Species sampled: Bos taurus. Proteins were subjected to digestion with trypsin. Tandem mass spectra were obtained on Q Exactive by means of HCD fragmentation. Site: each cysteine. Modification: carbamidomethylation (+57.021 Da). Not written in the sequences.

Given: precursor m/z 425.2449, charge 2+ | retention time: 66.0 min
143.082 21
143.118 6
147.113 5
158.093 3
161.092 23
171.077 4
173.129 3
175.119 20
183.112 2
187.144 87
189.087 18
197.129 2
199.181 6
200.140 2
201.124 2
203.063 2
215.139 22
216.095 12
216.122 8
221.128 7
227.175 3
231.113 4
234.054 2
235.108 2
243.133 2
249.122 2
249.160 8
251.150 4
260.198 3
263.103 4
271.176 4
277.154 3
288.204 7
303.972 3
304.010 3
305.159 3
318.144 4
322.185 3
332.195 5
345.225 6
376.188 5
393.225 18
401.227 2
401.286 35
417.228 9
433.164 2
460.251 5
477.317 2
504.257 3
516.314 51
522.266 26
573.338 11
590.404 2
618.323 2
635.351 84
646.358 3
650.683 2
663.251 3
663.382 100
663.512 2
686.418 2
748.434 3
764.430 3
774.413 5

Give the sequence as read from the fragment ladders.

Precursor at m/z 425.2449 and 2+, hence neutral mass 848.475 Da.

The y ladder begins at 19.018 (water plus a proton) and is read from the C-terminus:
y1 175.119: +156.101 = R
y2 322.185: +147.066 = F
y3 393.225: +71.040 = A
y4 522.266: +129.041 = E
y5 635.351: +113.085 = L/I
y6 748.434: +113.083 = L/I
How far from the last y ion to MH+? 101.05 = T

Match: TLLEAFR, calculated mass 848.476 Da. Telling L from I takes more than these masses.

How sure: very high, 99%
Identified fragments: y1 (175.119) | y2 (322.185) | y3 (393.225) | y4 (522.266) | y5 (635.351) | y6 (748.434) | b2 (215.139) | y1-NH3 (158.093) | y2-NH3 (305.159) | y4-H2O (504.257) | y5-NH3 (618.323) | b2-H2O (197.129) | a2 (187.144)